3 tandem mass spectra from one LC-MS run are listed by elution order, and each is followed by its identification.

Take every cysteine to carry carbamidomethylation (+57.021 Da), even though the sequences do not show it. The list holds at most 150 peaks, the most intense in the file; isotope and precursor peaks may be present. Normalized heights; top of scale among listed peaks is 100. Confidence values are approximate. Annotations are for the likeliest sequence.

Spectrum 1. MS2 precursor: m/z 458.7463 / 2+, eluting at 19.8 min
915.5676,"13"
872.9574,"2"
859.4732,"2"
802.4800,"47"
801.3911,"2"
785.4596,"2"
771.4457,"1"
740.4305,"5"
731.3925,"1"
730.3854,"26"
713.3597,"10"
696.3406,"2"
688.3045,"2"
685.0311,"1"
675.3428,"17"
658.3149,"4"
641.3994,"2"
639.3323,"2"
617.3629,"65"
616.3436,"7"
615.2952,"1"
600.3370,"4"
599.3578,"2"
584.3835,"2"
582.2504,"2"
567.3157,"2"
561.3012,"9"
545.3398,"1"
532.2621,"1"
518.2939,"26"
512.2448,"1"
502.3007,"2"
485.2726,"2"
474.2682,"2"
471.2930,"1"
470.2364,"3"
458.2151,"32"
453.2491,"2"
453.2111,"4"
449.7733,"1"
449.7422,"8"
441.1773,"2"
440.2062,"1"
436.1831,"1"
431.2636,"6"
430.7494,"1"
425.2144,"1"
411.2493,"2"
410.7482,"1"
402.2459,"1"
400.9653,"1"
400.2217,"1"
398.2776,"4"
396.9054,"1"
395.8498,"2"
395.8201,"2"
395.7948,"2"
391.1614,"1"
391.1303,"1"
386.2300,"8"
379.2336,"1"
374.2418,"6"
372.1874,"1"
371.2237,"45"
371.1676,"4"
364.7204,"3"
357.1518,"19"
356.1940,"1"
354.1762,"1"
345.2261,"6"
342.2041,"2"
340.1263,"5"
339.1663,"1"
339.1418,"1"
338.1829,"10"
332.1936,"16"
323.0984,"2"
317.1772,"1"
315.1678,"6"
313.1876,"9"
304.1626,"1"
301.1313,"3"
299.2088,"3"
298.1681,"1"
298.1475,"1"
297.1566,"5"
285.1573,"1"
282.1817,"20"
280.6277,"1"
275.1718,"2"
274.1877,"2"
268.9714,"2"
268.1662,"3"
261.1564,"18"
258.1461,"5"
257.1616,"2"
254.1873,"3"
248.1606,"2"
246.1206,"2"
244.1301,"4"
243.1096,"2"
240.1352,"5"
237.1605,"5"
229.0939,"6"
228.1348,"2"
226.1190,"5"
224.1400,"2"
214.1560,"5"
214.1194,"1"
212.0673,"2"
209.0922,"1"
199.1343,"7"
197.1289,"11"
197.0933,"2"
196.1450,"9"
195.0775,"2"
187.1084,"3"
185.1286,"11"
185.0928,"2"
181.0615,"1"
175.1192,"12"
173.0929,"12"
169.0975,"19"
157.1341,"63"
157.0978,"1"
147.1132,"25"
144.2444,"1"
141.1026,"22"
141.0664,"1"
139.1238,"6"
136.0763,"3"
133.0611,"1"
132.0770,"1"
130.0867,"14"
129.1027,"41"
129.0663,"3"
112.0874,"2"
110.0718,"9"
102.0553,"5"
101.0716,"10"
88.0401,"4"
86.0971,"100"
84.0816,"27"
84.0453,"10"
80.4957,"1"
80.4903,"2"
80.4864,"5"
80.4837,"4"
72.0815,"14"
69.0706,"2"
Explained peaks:
  175.1192 y1 +R
  274.1877 y2 +V
  345.2261 y3 +A
  474.2682 y4 +E
  561.3012 y5 +S
  675.3428 y6 +N
  356.1940 b3 +QIN
  257.1616 y2-NH3
  658.3149 y6-NH3
  224.1400 b2-H2O
  338.1829 b3-H2O
  339.1663 b3-NH3
  425.2144 b4-H2O
  101.0716 a1
  214.1560 a2
  449.7422 p-H2O++
  297.1566 internal INS-H2O
  315.1678 internal INS
  72.0815 imm V
  84.0453 imm E-H2O
  86.0971 imm L/I
  102.0553 imm E
  112.0874 imm R-NH3
Candidate: QINSEAVR - 0.99
Elemental formula: C37H65N13O14
Monoisotopic mass: 915.4774 Da
Probable co-eluting peptide: ALNNQINK, 2+, precursor 457.76. Ions: y1 147.1132, b2 185.1286, y2 261.1564, y3 374.2418, y4 502.3007, y5 616.3436, y6 730.3854

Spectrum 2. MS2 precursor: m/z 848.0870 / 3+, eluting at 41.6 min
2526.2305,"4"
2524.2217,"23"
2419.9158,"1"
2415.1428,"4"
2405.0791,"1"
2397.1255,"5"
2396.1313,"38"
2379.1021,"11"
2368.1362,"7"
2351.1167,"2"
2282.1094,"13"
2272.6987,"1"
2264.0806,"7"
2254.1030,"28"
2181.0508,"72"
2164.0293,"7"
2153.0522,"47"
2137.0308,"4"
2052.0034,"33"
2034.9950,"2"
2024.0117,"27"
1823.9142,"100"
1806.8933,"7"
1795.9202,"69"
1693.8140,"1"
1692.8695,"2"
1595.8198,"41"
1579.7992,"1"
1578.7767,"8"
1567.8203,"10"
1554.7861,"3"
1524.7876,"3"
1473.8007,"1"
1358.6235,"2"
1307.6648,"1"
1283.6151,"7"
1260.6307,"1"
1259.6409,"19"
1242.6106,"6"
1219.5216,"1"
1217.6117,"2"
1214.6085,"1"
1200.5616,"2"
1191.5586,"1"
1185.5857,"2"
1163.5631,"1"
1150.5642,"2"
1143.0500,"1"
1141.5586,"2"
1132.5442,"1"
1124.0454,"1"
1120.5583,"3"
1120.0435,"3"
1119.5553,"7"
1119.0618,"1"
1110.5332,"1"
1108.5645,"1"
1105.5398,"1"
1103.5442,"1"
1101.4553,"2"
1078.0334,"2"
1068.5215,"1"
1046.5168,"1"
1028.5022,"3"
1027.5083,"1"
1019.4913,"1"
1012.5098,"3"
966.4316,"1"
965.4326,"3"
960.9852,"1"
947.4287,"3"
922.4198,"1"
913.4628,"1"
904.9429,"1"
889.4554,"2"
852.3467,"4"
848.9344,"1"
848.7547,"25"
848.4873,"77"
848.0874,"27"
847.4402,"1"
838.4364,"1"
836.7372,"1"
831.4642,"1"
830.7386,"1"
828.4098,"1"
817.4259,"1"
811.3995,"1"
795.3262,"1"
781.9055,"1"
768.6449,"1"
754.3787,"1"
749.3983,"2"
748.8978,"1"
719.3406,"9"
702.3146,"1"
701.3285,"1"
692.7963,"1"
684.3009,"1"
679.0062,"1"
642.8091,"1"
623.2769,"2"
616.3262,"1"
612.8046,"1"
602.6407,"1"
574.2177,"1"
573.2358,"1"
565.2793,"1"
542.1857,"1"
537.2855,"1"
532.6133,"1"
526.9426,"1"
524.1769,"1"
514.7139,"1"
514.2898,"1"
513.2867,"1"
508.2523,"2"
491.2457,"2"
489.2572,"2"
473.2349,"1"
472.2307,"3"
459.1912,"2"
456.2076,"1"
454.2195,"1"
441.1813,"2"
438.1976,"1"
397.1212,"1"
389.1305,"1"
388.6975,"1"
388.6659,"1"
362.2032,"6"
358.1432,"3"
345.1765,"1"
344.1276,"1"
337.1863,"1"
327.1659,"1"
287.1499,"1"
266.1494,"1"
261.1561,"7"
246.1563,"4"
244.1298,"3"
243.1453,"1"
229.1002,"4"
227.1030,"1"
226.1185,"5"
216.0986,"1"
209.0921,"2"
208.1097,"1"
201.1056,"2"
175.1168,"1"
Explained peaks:
  261.1561 y2 +NK
  362.2032 y3 +T
  491.2457 y4 +E
  719.3406 y6 +PM
  947.4287 y8 +PM
  1283.6151 y12
  1027.5083 y20++
  1105.5398 y21++ +R
  489.2572 b4
  828.4098 b8
  1046.5168 b10 +FA
  1103.5442 b11 +G
  1259.6409 b12 +R
  1524.7876 b15 +PPA
  1595.8198 b16 +A
  1692.8695 b17 +P
  1823.9142 b18 +M
  960.9852 b19++ +P
  2052.0034 b20 +M
  2181.0508 b21 +E
  2282.1094 b22 +T
  1141.5586 b22++
  2396.1313 b23 +N
  243.1453 y2-H2O
  244.1298 y2-NH3
  345.1765 y3-NH3
  473.2349 y4-H2O
  701.3285 y6-H2O
  702.3146 y6-NH3
  472.2307 b4-NH3
  1028.5022 b10-H2O
  1242.6106 b12-NH3
  1578.7767 b16-NH3
  838.4364 b17-NH3++
  1806.8933 b18-NH3
  2034.9950 b20-NH3
  2164.0293 b21-NH3
  2264.0806 b22-H2O
  1132.5442 b22-H2O++
  2379.1021 b23-NH3
  1567.8203 a16
  1795.9202 a18
  2024.0117 a20
  2153.0522 a21
  2254.1030 a22
  2368.1362 a23
  848.0874 p+++
  201.1056 internal PM-CO
  216.0986 internal TN
  226.1185 internal PQ
  229.1002 internal PM
  266.1494 internal PPA
  337.1863 internal PPAA
  358.1432 internal PME
  459.1912 internal PMET
  565.2793 internal PPAAPM
  573.2358 internal PMETN
  2397.1255 b23 isotope
Candidate: QGFRPQGGFAGRPPAAPMPMETNK - 0.99
Elemental formula: C111H172N34O31S2
Monoisotopic mass: 2541.2369 Da

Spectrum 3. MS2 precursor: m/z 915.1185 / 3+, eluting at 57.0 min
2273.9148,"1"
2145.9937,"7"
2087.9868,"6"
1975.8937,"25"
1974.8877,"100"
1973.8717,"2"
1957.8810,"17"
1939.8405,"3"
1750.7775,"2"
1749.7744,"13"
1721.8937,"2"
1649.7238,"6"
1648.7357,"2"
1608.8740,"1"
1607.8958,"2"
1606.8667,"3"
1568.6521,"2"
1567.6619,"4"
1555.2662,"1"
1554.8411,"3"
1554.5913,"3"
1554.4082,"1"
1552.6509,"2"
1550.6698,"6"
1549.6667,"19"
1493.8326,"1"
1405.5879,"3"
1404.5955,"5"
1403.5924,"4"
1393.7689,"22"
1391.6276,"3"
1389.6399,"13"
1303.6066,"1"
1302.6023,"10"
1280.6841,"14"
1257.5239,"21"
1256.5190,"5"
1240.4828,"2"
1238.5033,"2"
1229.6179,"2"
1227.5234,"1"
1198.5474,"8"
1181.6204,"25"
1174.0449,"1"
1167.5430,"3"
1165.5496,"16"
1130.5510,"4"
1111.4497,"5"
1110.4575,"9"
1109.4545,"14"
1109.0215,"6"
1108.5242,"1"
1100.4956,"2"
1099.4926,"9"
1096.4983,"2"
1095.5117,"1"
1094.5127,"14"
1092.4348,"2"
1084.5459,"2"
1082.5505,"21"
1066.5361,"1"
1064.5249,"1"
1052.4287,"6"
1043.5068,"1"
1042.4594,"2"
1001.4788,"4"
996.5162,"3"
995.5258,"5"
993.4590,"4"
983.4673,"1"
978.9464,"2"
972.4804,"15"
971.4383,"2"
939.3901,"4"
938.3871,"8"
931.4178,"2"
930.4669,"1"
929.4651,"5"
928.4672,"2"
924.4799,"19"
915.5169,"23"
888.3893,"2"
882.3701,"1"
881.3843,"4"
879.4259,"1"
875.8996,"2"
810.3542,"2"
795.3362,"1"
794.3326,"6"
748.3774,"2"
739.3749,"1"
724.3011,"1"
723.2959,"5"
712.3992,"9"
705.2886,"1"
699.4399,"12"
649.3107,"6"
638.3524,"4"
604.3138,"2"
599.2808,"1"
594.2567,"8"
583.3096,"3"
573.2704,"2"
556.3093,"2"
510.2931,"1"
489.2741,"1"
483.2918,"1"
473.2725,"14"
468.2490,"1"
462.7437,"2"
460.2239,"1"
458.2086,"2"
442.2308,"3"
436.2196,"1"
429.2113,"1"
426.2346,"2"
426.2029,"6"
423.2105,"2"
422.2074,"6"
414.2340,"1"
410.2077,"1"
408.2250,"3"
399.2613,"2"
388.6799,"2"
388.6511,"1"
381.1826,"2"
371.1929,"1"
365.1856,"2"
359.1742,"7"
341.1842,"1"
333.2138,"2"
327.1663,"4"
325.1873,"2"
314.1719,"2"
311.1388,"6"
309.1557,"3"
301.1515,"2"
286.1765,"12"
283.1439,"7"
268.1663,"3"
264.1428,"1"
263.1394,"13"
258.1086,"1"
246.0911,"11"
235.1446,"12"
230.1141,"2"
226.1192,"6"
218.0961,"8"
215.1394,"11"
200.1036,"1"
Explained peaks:
  489.2741 y5
  649.3107 y6 +C
  748.3774 y7 +V
  879.4259 y8 +M
  993.4590 y9 +N
  1094.5127 y10 +T
  1165.5496 y11 +A
  1302.6023 y12 +H
  1389.6399 y13 +S
  1549.6667 y14 +C
  1648.7357 y15 +V
  1749.7744 y16 +T
  1974.8877 y18 +PQ
  2087.9868 y19 +I
  1108.5242 y21++ +AG
  215.1394 b2 +TI
  286.1765 b3 +A
  399.2613 b4 +L
  1957.8810 y18-NH3
  978.9464 y18-H2O++
  268.1663 b3-H2O
  510.2931 b5-H2O
  638.3524 b7-H2O
  258.1086 internal EAG
  309.1557 internal PQT-H2O
  314.1719 internal ALE
  327.1663 internal PQT
  371.1929 internal LEAG
  426.2346 internal PQTV
  1095.5117 y10 isotope
  1303.6066 y12 isotope
  1550.6698 y14 isotope
  1750.7775 y16 isotope
  1975.8937 y18 isotope
Candidate: TIALEAGIPQTVCSHATNMVCGSGLR - 0.99
Elemental formula: C113H191N35O38S3
Monoisotopic mass: 2742.3251 Da
Probable co-eluting peptide: YVYFFGNGSAEGDGSMK, 2+, precursor 914.90. Ions: b2 263.1394, y3 365.1856, y4 422.2074, b3 426.2029, b4 573.2704, y6 594.2567, y7 723.2959, y8 794.3326, y10 938.3871, y11 1052.4287, y12 1109.4545, y13 1256.5190, y14 1403.5924

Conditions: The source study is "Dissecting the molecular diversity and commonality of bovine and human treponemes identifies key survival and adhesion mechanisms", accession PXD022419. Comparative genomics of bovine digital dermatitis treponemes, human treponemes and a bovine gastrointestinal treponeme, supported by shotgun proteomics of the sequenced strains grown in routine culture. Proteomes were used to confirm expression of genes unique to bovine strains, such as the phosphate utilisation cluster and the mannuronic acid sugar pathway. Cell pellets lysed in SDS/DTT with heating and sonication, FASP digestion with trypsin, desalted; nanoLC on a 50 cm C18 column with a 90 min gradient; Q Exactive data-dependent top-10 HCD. Sample details: organism: Treponema phagedenis; material: cell pellet. The proteins were cleaved with trypsin. Instrument | Q Exactive.